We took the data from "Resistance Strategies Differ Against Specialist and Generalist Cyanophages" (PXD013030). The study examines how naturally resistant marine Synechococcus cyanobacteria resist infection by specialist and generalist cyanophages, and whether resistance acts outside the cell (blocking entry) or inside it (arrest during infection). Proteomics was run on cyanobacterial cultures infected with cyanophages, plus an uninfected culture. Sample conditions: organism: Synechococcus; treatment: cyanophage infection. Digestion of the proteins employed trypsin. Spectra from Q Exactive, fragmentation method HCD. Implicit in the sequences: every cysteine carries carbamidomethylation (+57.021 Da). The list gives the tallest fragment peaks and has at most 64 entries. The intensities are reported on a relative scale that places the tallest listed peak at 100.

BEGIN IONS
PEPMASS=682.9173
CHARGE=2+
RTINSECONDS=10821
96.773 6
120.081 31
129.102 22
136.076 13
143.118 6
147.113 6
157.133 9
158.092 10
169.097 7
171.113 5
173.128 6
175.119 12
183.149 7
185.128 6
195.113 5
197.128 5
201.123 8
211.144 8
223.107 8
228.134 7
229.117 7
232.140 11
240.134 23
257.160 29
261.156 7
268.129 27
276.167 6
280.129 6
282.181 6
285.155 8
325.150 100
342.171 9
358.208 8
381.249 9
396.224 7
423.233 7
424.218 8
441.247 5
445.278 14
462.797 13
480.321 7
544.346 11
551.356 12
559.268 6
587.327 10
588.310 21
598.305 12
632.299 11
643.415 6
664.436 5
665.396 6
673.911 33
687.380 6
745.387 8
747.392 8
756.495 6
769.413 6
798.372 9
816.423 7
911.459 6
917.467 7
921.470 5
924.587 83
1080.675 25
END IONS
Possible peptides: no peptide assigned
Measured neutral mass: 1363.820 Da